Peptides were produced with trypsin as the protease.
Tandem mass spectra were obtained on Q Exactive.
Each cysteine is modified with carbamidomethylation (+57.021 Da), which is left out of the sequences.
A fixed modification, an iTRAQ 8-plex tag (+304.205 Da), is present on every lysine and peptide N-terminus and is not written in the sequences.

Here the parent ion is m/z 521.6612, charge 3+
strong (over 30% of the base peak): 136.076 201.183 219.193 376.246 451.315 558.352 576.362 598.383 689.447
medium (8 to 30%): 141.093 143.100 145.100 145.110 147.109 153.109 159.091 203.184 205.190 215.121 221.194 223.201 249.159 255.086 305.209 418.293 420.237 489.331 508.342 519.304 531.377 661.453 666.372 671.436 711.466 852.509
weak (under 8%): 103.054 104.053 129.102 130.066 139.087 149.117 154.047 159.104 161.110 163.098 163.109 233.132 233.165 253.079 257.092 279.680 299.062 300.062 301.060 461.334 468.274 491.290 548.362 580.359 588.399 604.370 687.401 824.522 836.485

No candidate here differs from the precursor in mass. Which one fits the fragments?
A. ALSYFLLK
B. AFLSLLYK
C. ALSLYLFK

ALSLYLFK, option C. b and y ions matched in the spectrum: 4 for A, 2 for B and 8 for C.

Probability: 99%
Fragment assignments: {"451.315": "y1", "598.383": "y2", "711.466": "y3", "376.246": "b1", "489.331": "b2", "576.362": "b3", "689.447": "b4", "852.509": "b5", "558.352": "b3-H2O", "671.436": "b4-H2O", "461.334": "a2", "661.453": "a4", "136.076": "Imm-Y", "305.209": "cleaved tag"}